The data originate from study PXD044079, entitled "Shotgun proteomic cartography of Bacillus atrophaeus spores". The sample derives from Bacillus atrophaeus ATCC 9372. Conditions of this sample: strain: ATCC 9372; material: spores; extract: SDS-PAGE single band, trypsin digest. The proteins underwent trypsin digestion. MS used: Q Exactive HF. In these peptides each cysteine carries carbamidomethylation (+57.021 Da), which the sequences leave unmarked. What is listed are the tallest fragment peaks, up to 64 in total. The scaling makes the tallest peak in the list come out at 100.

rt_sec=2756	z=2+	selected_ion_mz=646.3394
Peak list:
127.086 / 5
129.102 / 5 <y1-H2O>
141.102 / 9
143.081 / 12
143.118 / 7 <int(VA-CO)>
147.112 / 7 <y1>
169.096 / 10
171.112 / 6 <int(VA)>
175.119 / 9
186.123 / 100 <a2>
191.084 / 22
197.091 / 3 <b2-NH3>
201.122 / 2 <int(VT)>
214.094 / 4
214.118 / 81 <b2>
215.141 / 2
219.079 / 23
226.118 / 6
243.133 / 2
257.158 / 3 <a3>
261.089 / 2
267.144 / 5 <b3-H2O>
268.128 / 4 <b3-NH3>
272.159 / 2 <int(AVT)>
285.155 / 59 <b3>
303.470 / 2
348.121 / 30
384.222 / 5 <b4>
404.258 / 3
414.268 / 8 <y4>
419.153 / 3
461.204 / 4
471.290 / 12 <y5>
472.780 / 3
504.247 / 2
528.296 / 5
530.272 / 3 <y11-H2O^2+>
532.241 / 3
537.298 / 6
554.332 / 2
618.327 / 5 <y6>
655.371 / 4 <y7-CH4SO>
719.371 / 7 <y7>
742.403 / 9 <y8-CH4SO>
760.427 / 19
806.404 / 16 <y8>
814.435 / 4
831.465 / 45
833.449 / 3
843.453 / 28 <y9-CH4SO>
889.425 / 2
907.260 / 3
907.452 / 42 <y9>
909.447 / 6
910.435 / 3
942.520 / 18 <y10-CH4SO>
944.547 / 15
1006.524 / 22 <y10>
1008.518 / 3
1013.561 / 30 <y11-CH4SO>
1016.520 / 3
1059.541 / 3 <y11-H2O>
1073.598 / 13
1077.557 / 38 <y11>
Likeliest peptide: NVAVTSTM[Oxidation]GPGIK with an M+1 precursor - strong, 90%
Modified residues: oxidation on M8
Elemental formula: C54H95N15O19S
Calculated mass: 1289.6649 Da
Matched intensity: 65%
Neutral mass: 1290.664 Da (M+1 peak)
Order taken from the database: N1-V2, P10-I12
Another precursor seems to contribute: SMEIAINETKR/2 at m/z 646.34, with y1 175.12, b2 219.08, b3 348.12, y3 404.26, b4 461.20, b5 532.24, y6 760.43, y7 831.47, y8 944.55